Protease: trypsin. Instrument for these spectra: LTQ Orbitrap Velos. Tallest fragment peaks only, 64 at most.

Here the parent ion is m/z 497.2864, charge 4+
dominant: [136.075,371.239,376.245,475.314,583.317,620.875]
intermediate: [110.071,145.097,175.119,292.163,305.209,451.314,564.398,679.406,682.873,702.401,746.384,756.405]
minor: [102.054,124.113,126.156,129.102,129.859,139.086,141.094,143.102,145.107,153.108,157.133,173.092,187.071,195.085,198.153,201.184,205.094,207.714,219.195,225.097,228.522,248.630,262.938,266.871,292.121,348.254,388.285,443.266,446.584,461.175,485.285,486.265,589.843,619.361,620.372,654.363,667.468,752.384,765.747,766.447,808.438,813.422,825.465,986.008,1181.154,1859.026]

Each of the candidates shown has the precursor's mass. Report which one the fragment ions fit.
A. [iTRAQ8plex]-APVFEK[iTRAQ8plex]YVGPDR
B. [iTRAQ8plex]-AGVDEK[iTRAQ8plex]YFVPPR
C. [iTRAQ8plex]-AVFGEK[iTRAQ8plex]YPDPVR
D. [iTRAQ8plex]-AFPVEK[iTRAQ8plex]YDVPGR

Pick C, [iTRAQ8plex]-AVFGEK[iTRAQ8plex]YPDPVR. Series b and y, matched ions: 2 for A, 2 for B, 16 for C and 3 for D.

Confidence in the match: 0.99
Annotated peaks: 175.119 [y1], 371.239 [y3], 486.265 [y4], 583.317 [y5], 292.163 [y5^2], 746.384 [y6], 589.843 [y7^2], 654.363 [y8^2], 682.873 [y9^2], 756.405 [y10^2], 376.245 [b1], 475.314 [b2], 679.406 [b4], 808.438 [b5], 620.875 [b6^2], 702.401 [b7^2], 348.254 [a1], 187.071 [GE internal], 205.094 [FG internal], 102.054 [E immonium], 136.075 [Y immonium], 305.209 [cleaved tag]